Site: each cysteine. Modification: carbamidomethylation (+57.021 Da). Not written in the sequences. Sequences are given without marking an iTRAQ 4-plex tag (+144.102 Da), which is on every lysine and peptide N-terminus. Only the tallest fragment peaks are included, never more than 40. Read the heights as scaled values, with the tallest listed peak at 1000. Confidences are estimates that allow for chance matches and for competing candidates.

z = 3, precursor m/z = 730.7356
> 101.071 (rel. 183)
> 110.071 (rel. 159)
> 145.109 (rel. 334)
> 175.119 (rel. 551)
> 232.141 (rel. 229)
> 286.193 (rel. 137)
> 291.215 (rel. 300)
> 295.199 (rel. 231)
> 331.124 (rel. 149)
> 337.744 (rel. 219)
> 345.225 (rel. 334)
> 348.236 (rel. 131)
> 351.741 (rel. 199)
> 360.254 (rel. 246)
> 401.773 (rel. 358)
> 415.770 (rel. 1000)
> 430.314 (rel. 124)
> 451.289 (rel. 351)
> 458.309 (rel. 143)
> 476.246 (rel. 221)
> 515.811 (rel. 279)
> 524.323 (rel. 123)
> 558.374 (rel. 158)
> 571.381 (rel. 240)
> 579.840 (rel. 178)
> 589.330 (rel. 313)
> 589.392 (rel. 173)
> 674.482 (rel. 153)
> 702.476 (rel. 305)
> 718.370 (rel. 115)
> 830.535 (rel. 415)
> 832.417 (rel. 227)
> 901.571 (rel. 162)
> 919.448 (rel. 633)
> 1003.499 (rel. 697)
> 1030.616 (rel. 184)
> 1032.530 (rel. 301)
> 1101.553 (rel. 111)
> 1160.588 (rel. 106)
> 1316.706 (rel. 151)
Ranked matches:
- KATLQAEQLSNELATER [0.99]
PTMs: only the fixed ones
Calculated monoisotopic mass: 2189.1895 Da
Error: -2.1 ppm
Intensity explained: 67%
Protein's organism: Mus musculus
Labelled peaks:
175.12	y1
476.25	y4
589.33	y5
718.37	y6
832.42	y7
919.45	y8
1032.53	y9
1160.59	y10
589.39	b3
295.20	b3²⁺
702.48	b4
351.74	b4²⁺
830.54	b5
415.77	b5²⁺
901.57	b6
451.29	b6²⁺
1030.62	b7
515.81	b7²⁺
579.84	b8²⁺
571.38	b3-H2O
286.19	b3-H2O²⁺
674.48	a4
331.12	int(SNE)
101.07	imm(Q)
145.11	intact tag

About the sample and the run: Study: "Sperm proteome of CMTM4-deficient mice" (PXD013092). Organism of origin: Mus musculus. Experimental condition: material: sperm; itraq mix: Cmtm4 knockout and wild type. Cleaved with trypsin. Source instrument: Q Exactive.